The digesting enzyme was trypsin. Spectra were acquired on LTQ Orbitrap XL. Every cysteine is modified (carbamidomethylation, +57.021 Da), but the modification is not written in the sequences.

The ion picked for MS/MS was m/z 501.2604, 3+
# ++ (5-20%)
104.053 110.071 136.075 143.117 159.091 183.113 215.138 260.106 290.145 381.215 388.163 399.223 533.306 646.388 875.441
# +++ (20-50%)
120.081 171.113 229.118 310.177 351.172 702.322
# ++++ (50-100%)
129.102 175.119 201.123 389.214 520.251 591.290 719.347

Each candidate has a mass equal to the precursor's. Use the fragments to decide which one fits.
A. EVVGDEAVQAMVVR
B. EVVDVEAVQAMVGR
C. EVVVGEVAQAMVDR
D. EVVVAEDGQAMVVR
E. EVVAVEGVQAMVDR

Option E, EVVAVEGVQAMVDR.

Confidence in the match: 0.99
Matched peaks: 104.053 = immonium M | 143.117 = int. VA-CO | 171.113 = int. VA | 175.119 = y1 | 201.123 = a2 | 229.118 = b2 | 290.145 = y2 | 310.177 = b3-H2O | 351.172 = y6-H2O 2+ | 381.215 = b4-H2O | 389.214 = y3 | 399.223 = b4 | 520.251 = y4 | 591.290 = y5 | 702.322 = y6-NH3 | 719.347 = y6 | 875.441 = y8